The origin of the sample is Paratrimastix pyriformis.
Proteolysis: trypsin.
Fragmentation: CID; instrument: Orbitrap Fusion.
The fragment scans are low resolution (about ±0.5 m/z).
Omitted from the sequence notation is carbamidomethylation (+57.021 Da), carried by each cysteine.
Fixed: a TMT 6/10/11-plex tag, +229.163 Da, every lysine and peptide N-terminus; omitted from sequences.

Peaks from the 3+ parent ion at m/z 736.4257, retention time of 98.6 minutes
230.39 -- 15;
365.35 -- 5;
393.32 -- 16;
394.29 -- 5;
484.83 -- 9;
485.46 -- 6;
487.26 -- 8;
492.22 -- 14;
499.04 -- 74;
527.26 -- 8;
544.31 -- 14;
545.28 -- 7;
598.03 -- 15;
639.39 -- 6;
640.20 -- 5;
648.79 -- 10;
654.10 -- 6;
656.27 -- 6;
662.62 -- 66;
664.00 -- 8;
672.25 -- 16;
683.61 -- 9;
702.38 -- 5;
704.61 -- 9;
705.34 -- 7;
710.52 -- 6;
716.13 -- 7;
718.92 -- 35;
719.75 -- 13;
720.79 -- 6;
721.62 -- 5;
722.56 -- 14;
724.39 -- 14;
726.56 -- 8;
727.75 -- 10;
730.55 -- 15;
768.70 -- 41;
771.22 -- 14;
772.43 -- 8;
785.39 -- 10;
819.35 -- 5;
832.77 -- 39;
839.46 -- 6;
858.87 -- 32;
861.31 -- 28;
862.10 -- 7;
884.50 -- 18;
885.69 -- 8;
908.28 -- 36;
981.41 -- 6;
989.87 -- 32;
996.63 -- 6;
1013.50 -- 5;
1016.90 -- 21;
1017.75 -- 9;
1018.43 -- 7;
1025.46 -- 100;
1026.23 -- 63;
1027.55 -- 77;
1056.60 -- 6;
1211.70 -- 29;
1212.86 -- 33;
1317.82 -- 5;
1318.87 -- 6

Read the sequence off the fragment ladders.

The precursor ion at m/z 736.4257 carries charge 3+, so its neutral mass is 2206.255 Da.

y ladder (C-terminus first), start = water + proton (19.018):
y ion 487.26: +468.24 = an open gap
y ion 544.31: +57.05 = G
y ion 672.25: +127.94 = Q
y ion 771.22: +98.97 = V
y ion 884.50: +113.28 = L/I
y ion 1013.50: +129.00 = E
y ion 1211.70: +198.20 = a gap that may be P + T, or V + V (this step gives no order)
MH+ - last y ion: 995.56 = an open gap

b ladder (N-terminus first), start = proton (1.007):
b1 393.32: +392.31 = Y with the terminal +229.16
b2 492.22: +98.90 = V
b3 639.39: +147.17 = F
b4 996.63: +357.24 = K(+229.16)

Together the steps give YVFK[198.20 Da]ELVQG[468.24 Da], with each open stretch written as its mass. Any L could be I.

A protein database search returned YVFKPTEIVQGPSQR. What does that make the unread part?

PT accounts for the 198.20 gap (calc. 198.100).
PSQR accounts for the 468.24 gap (calc. 468.244).
The peptide's calculated mass is 2206.252 Da.

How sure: 99%
Peak identities: a1 (365.35), b1 (393.32), b1 M+1 (394.29), y4 (487.26), b2 (492.22), b4++ (499.04), y5-NH3 (527.26), y5 (544.31), b6++ or y11-NH3++ (598.03), b3 (639.39), b7++ (662.62), y6 (672.25), b8++ (718.92), precursor-H2O+++ (730.55), b9++ (768.70), y7 (771.22), y12++ (785.39), b10++ (832.77), y13++ (858.87), b11++ (861.31), y8 (884.50), y8 M+1 (885.69), y14++ (908.28), b4 (996.63), y9 (1013.50), b14++ (1016.90), y11 (1211.70)